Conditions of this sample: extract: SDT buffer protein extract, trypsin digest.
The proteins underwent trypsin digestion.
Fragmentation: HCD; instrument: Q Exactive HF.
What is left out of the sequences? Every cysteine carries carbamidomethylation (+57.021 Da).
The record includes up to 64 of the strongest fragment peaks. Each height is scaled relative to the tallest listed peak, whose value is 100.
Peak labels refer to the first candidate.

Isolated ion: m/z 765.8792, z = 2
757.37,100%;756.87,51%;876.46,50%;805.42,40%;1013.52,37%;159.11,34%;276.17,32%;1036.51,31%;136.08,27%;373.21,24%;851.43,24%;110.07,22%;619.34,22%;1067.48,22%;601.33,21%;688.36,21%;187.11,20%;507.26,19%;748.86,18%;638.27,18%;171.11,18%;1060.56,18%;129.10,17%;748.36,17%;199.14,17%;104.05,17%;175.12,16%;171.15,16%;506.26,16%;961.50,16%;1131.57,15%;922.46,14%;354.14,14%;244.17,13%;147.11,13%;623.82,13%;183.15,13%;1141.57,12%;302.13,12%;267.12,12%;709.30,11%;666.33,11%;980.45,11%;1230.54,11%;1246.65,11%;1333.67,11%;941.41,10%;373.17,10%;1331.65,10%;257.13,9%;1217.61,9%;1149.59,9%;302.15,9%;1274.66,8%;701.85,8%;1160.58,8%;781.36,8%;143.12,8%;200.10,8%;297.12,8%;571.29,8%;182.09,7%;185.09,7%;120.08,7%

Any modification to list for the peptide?
The answer is no.

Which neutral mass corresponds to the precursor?
1529.744 Da, found by subtracting 1.00728 from the m/z and multiplying the difference by 2.

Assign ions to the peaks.
757.37  precursor-NH3^2
756.87  precursor-H2O^2
876.46  y7
805.42  y6
1013.52  y8
276.17  y2
110.07  imm(H)
619.34  y5
601.33  y5-H2O
507.26  y8^2
638.27  b6-NH3
175.12  y1
506.26  y4
354.14  b4-NH3
709.30  b7-NH3
666.33  y11^2
1331.65  y11
1217.61  y10
701.85  y12^2
1160.58  y9
200.10  b2
297.12  b3-NH3
182.09  b2-H2O
120.08  imm(F)

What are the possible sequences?
  QANGFHAWLTETR - 99%

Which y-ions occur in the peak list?
y1, y2, y4, y5, y6, y7, y8, y9, y10, y11 and y12.

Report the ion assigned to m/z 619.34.
m/z 619.34 is identified as y5, representing the last 5 residues (LTETR), charge 1+.

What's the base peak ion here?
m/z 757.37 corresponds to precursor-NH3^2, i.e. the whole peptide after loss of ammonia.